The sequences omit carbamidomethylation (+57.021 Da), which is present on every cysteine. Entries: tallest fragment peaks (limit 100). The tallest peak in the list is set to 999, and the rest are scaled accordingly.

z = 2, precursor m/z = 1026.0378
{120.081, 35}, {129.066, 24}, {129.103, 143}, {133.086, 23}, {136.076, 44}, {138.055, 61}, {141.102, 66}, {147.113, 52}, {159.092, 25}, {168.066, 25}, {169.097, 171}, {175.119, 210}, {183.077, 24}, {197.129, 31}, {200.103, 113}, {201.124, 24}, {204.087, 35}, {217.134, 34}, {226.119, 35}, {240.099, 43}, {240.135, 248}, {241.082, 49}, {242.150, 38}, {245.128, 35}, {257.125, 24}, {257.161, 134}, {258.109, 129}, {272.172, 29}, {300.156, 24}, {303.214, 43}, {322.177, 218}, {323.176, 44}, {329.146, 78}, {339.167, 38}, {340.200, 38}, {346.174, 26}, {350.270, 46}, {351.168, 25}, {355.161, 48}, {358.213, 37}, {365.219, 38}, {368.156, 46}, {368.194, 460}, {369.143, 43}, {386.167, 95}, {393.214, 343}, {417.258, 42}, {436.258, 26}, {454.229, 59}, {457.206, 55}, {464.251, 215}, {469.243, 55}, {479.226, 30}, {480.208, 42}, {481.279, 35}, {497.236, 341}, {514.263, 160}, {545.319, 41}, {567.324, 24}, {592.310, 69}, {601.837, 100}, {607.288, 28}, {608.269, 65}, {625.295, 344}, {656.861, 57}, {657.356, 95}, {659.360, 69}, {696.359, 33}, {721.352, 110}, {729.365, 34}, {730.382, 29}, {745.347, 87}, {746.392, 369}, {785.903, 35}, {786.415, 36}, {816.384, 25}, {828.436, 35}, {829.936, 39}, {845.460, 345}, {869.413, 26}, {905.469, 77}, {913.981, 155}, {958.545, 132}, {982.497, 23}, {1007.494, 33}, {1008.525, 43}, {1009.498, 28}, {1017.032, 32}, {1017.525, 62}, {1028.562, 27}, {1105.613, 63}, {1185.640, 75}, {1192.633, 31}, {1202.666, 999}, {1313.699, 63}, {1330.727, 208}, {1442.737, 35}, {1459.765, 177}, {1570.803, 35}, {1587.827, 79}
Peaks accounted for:
ion	m/z
y1 +R	175.119
y2 +K	303.214
y3 +N	417.258
y4 +Q	545.319
y5 +N	659.360
y6 +S	746.392
y7 +V	845.460
y8 +I	958.545
y9 +F	1105.613
y10 +P	1202.666
y10²⁺	601.837
y11 +Q	1330.727
y12 +E	1459.765
y12²⁺	730.382
y13 +Q	1587.827
y14²⁺ +A	829.936
y16²⁺ +PA	913.981
b3 +[Gln->pyro-Glu]-QIP	322.177
b4 +A	393.214
b5 +A	464.251
b6 +Q	592.310
b7 +E	721.352
y6-NH3	729.365
y7-NH3	828.436
y10-NH3	1185.640
y11-NH3	1313.699
y11-H2O²⁺	656.861
y11-NH3²⁺	657.356
y12-NH3	1442.737
y13-NH3	1570.803
y13-NH3²⁺	785.903
y16-NH3²⁺	905.469
a2	197.129
a4	365.219
a5	436.258
p-H2O²⁺	1017.032
p-NH3²⁺	1017.525
int(PA-CO)	141.102
int(PA)	169.097
int(AQ)	200.103
int(PF-CO)	217.134
int(QP)	226.119
int(QE-H2O)	240.099
int(PAA)	240.135
int(PF)	245.128
int(QE)	258.109
int(AQE)	329.146
int(EQP)	355.161
int(PFI)	358.213
int(QEQ-H2O)	368.156
int(PAAQ)	368.194
int(QEQ)	386.167
int(AQEQ)	457.206
int(PAAQE)	497.236
int(PAAQEQ)	625.295
immonium F	120.081
Possible identities:
  [Gln->pyro-Glu]-QIPAAQEQPFIVSNQNKR (high, 99%)
Molecular formula: C90H143N27O28
Share of listed intensity explained: 79%
Cleavages seen: 16 of 17
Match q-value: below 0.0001
Protein: Integrin alpha-2 (ITGA2, P17301)
Protein positions: 805-822
Residues the ladder does not order: Q1-I2

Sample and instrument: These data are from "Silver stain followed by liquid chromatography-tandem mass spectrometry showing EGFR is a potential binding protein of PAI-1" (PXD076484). The sample was sourced from Homo sapiens. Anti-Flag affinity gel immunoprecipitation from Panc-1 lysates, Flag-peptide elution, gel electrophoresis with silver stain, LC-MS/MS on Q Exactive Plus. Conditions of this sample: strain: Panc-1; material: pancreatic ductal adenocarcinoma cells; treatment: pull-down with bait Flag-PAI-1; extract: anti-Flag immunoprecipitate. enzyme=trypsin. The peptide ions were fragmented by HCD; the mass spectrometer was Q Exactive Plus.